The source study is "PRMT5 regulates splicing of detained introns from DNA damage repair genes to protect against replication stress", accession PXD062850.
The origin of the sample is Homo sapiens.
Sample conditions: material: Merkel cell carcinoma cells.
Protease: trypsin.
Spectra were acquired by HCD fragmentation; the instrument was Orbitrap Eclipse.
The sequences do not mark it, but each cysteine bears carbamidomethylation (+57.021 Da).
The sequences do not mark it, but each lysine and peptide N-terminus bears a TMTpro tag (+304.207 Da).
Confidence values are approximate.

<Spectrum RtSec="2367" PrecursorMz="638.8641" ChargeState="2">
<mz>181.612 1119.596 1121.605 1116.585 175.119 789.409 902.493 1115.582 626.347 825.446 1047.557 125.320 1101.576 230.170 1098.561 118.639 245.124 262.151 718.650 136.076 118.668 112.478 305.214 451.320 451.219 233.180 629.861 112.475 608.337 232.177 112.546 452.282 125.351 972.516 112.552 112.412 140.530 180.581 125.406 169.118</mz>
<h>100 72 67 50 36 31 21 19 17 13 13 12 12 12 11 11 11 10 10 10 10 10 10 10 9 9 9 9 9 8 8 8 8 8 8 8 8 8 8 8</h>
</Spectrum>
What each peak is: y1 = 175.119, y2 = 262.151, y7 = 825.446, b1 = 452.282, b3 = 626.347, b4 = 789.409, b5 = 902.493, y2-NH3 = 245.124, b3-H2O = 608.337, p-H2O++ = 629.861, int SSYL = 451.219, immonium Y = 136.076, whole tag = 305.214
Hits:
#1 FSSYLLSR - 0.99
Modifications: only the fixed ones | Chemical formula: C53[13C]7H94N12[15N]2O16 | Share of listed intensity explained: 27% | Cleavages seen: 6 of 7 | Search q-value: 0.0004 | Protein: ERI1 exoribonuclease 3 (ERI3, O43414) | Protein positions: 90-97 | Order taken from the database: none